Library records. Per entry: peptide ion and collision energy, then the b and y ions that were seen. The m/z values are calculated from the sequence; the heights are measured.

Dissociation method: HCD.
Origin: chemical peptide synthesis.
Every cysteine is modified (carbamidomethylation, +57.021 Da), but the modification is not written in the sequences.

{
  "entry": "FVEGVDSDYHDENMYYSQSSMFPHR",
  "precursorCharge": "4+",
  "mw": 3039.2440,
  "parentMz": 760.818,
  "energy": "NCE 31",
  "m_z": [137.082, 175.119, 205.119, 247.144, 278.653, 312.178, 376.187, 387.689, 409.231, 431.205, 433.208, 495.235, 532.277, 538.751, 556.299, 687.340, 701.814, 754.302, 774.372, 861.404, 989.462, 1076.494, 1239.557, 1402.621],
  "int": [13.2, 39.6, 7.6, 69.8, 3.8, 7.6, 9.4, 3.8, 100.0, 5.7, 9.4, 7.6, 5.7, 5.7, 49.0, 32.1, 3.8, 13.2, 52.8, 98.1, 41.5, 73.6, 34.0, 9.4],
  "ann": ["y3^3+", "y1", "y3^2+", "b2", "y4^2+", "y2", "b3", "y6^2+", "y3", "y7^2+", "b4", "y8^2+", "b5", "y9^2+", "y4", "y5", "y11^2+", "b13^2+", "y6", "y7", "y8", "y9", "y10", "y11"]
}

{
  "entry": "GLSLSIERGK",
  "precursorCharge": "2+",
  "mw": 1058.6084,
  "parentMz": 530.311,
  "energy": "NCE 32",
  "m_z": [147.113, 171.113, 204.134, 258.145, 301.685, 345.201, 360.235, 371.229, 401.743, 445.259, 458.261, 489.278, 501.801, 602.362, 689.394, 802.478, 856.489, 889.510, 913.510],
  "int": [5.0, 23.0, 2.0, 31.0, 1.0, 8.0, 8.0, 1.0, 14.0, 40.0, 2.0, 17.0, 5.0, 24.0, 100.0, 24.0, 2.0, 49.0, 1.0],
  "ann": ["y1", "b2", "y2", "b3", "y5^2+", "y6^2+", "y3", "b4", "y7^2+", "y8^2+", "b5", "y4", "y9^2+", "y5", "y6", "y7", "b8", "y8", "b9"]
}

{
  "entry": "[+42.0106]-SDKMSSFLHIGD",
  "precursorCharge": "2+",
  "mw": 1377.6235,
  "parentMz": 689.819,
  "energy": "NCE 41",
  "m_z": [134.045, 191.066, 373.172, 441.209, 504.212, 538.247, 591.244, 678.276, 788.394, 825.345, 875.426, 938.429, 1006.466, 1075.488],
  "int": [7.0, 14.0, 29.0, 100.0, 46.0, 25.0, 13.0, 12.0, 17.0, 14.0, 16.0, 17.0, 11.0, 6.0],
  "ann": ["y1", "y2", "b3", "y4", "b4", "b9^2+", "b5", "b6", "y7", "b7", "y8", "b8", "y9", "b9"]
}

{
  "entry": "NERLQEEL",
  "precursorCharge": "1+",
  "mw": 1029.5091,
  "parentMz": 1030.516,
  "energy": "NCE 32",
  "m_z": [244.093, 400.194, 513.278, 518.246, 631.330, 641.337, 770.379, 787.431, 899.422, 916.473],
  "int": [36.0, 73.0, 31.0, 9.0, 7.0, 19.0, 100.0, 80.0, 76.0, 14.0],
  "ann": ["b2", "b3", "b4", "y4", "y5", "b5", "b6", "y6", "b7", "y7"]
}

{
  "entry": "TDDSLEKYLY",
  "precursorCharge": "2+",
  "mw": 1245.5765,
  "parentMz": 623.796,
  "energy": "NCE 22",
  "m_z": [182.081, 217.082, 295.165, 332.109, 419.141, 458.229, 476.717, 532.225, 533.259, 586.324, 661.268, 715.366, 789.362, 828.450, 915.482, 952.426, 1030.509, 1065.510, 1145.536],
  "int": [100.0, 28.0, 25.0, 17.0, 9.0, 4.0, 12.0, 8.0, 19.0, 13.0, 10.0, 25.0, 10.0, 12.0, 14.0, 57.0, 29.0, 88.0, 4.0],
  "ann": ["y1", "b2", "y2", "b3", "b4", "y3", "b8^2+", "b5", "b9^2+", "y4", "b6", "y5", "b7", "y6", "y7", "b8", "y8", "b9", "y9"]
}

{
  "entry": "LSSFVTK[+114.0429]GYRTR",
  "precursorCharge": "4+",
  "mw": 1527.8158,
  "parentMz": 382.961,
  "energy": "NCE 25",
  "m_z": [175.119, 201.123, 276.167, 298.169, 326.680, 332.518, 365.540, 414.563, 418.559, 435.224, 443.574, 447.749, 452.242, 472.585, 498.273, 534.292, 547.807, 549.285, 621.341, 652.353, 664.857],
  "int": [2.0, 16.0, 2.0, 1.0, 16.0, 2.0, 3.0, 10.0, 2.0, 7.0, 4.0, 23.0, 2.0, 7.0, 100.0, 2.0, 92.0, 2.0, 71.0, 2.0, 16.0],
  "ann": ["y1", "b2", "y2", "y4^2+", "y5^2+", "y7^3+", "y8^3+", "y9^3+", "b10^3+", "b4", "y10^3+", "y6^2+", "b11^3+", "y11^3+", "y7^2+", "b5", "y8^2+", "b9^2+", "y9^2+", "y5", "y10^2+"]
}

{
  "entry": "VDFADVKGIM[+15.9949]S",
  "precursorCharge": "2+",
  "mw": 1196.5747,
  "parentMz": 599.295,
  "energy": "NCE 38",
  "m_z": [106.050, 215.103, 253.085, 362.171, 366.169, 423.191, 433.208, 548.235, 551.286, 647.304, 650.354, 765.381, 832.420, 836.418, 945.504, 983.487, 1098.514],
  "int": [5.0, 100.0, 39.0, 25.0, 4.0, 6.0, 14.0, 16.0, 49.0, 2.0, 28.0, 26.0, 6.0, 23.0, 2.0, 7.0, 5.0],
  "ann": ["y1", "b2", "y2", "b3", "y3", "y4", "b4", "b5", "y5", "b6", "y6", "y7", "b8", "y8", "b9", "y9", "y10"]
}

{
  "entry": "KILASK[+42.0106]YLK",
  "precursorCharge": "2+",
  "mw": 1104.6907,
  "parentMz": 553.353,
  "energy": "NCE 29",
  "m_z": [147.113, 242.186, 260.197, 355.270, 423.260, 426.307, 593.366, 680.398, 683.445, 751.435, 846.508, 864.519, 959.592, 977.603],
  "int": [9.0, 10.0, 4.0, 5.0, 4.0, 2.0, 2.0, 12.0, 4.0, 30.0, 8.0, 100.0, 8.0, 38.0],
  "ann": ["y1", "b2", "y2", "b3", "y3", "b4", "y4", "y5", "b6", "y6", "b7", "y7", "b8", "y8"]
}

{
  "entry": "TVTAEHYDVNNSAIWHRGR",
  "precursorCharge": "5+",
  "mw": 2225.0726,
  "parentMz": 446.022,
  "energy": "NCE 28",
  "m_z": [175.119, 201.123, 232.140, 263.154, 275.493, 299.172, 356.194, 412.736, 448.254, 459.204, 491.770, 508.738, 525.300, 548.792, 575.617, 605.813, 613.620, 622.781, 655.347, 675.993, 711.380, 712.861, 794.392, 802.373, 917.400, 1016.468, 1130.511],
  "int": [4.0, 29.0, 3.0, 8.0, 4.0, 1.0, 46.0, 80.0, 100.0, 2.0, 54.0, 1.0, 3.0, 27.0, 2.0, 6.0, 1.0, 1.0, 2.0, 2.0, 2.0, 4.0, 5.0, 1.0, 11.0, 7.0, 5.0],
  "ann": ["y1", "b2", "y2", "y4^2+", "y6^3+", "y7^3+", "y5^2+", "y6^2+", "y7^2+", "b8^2+", "y8^2+", "b9^2+", "y4", "y9^2+", "y14^3+", "y10^2+", "b16^3+", "b11^2+", "y11^2+", "y17^3+", "y5", "y12^2+", "y13^2+", "b7", "b8", "b9", "b10"]
}

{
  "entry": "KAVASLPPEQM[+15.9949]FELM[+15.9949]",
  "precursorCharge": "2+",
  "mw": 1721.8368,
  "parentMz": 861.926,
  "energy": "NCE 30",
  "m_z": [166.053, 200.139, 279.137, 299.208, 370.245, 408.180, 457.277, 511.287, 555.248, 570.361, 584.805, 658.339, 667.414, 702.284, 722.861, 893.509, 1021.568, 1056.438, 1153.490, 1168.603, 1266.574, 1315.672, 1444.714],
  "int": [47.0, 3.0, 57.0, 10.0, 12.0, 3.0, 11.0, 4.0, 5.0, 100.0, 17.0, 2.0, 9.0, 3.0, 2.0, 6.0, 7.0, 5.0, 62.0, 7.0, 2.0, 3.0, 5.0],
  "ann": ["y1", "b2", "y2", "b3", "b4", "y3", "b5", "b10^2+", "y4", "b6", "b11^2+", "b12^2+", "b7", "y5", "b13^2+", "b9", "b10", "y8", "y9", "b11", "y10", "b12", "b13"]
}

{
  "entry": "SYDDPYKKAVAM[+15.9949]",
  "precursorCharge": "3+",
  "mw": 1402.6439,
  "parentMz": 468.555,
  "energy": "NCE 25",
  "m_z": [166.053, 237.090, 251.103, 366.130, 462.255, 481.157, 519.768, 535.291, 577.282, 658.813, 663.386, 826.449, 923.502],
  "int": [7.0, 4.0, 11.0, 2.0, 47.0, 4.0, 9.0, 2.0, 100.0, 33.0, 3.0, 2.0, 2.0],
  "ann": ["y1", "y2", "b2", "b3", "y8^2+", "b4", "y9^2+", "y5", "y10^2+", "y11^2+", "y6", "y7", "y8"]
}